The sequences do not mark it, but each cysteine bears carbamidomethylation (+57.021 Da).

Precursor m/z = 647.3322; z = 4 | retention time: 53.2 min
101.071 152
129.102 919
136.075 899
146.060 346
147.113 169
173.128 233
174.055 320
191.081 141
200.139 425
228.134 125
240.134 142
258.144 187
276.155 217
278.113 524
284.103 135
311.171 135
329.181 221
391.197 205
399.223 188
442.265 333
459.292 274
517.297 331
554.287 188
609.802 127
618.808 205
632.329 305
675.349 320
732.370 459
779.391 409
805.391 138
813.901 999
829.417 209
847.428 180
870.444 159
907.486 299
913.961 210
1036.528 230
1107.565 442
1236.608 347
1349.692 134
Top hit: AKELW[Trp->Kynurenin]QSIYNLEAEKFDLQEK [fairly confident]
Elemental formula: C117H180N28O38 | Calculated mass: 2585.3013 Da | Precursor mass error: -0.6 ppm | Bonds covered: 16 of 20 | Taxon: Homo sapiens | Residues the ladder does not order: A1-K2, W5-Q6, F16-D17, L18-Q19
Identified fragments:
101.071 152 immonium Q
129.102 919 y1-H2O
136.075 899 immonium Y
146.060 346 ?
147.113 169 y1
173.128 233 ?
174.055 320 ?
191.081 141 ?
200.139 425 b2
228.134 125 internal NL
240.134 142 ?
258.144 187 y2-H2O
276.155 217 y2
278.113 524 internal YN
284.103 135 ?
311.171 135 b3-H2O
329.181 221 b3
391.197 205 internal IYN
399.223 188 ?
442.265 333 b4
459.292 274 ?
517.297 331 y4
554.287 188 y9++
609.802 127 y10-H2O++
618.808 205 y10++
632.329 305 ?
675.349 320 y11++
732.370 459 y12++
779.391 409 y6
805.391 138 y13-NH3++
813.901 999 y13++
829.417 209 b7-H2O
847.428 180 b7
870.444 159 y14++
907.486 299 y7
913.961 210 y15++
1036.528 230 y8
1107.565 442 y9
1236.608 347 y10
1349.692 134 y11

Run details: Sampled organism(s): Homo sapiens. Sample details: material: right atrium biopsy; clinical group: mitral valve regurgitation; fraction: 3. Enzymatic digestion was performed using trypsin. These are HCD spectra acquired on Q Exactive.